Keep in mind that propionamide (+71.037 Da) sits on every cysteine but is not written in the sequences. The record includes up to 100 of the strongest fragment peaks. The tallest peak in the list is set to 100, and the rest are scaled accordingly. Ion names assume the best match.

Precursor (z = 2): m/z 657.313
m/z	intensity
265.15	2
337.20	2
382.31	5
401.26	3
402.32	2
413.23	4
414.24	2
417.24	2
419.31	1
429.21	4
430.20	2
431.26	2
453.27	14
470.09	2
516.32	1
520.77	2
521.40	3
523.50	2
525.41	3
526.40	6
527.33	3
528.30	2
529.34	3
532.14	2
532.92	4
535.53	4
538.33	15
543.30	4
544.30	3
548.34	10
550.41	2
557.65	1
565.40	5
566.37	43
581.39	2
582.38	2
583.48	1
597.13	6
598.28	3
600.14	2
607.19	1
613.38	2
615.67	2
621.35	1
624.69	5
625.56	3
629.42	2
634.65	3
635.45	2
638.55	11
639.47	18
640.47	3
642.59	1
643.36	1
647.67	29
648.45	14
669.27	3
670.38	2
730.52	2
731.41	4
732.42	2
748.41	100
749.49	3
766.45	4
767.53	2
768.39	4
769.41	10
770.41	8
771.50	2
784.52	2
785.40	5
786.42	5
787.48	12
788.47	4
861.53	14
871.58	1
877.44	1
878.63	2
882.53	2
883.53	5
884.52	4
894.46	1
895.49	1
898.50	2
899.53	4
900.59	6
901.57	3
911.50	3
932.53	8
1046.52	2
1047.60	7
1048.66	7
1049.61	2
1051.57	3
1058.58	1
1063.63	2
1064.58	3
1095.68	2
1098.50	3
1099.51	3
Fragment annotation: 748.41 (y6), 861.53 (y7), 932.53 (y8), 1095.68 (y9), 382.31 (b3), 453.27 (b4), 566.37 (b5), 731.41 (y6-NH3), 538.33 (a5), 911.50 (a8), 548.34 (b5-H2O or y9^2+), 732.42 (y6-NH3 13C), 749.49 (y6 13C)
Call: AFYALPEM[Oxidation]NNK, probability 0.95
Modifications: oxidation on M8
Bonds covered: 4 of 10
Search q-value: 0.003
Neutral mass: 1312.611 Da

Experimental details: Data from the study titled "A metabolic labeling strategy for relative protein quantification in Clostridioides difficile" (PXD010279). The sample was sourced from Clostridioides difficile 630. The digest was prepared with trypsin. Which instrument and fragmentation? LTQ Orbitrap Velos and CID. The fragment scans are low resolution (about ±0.5 m/z).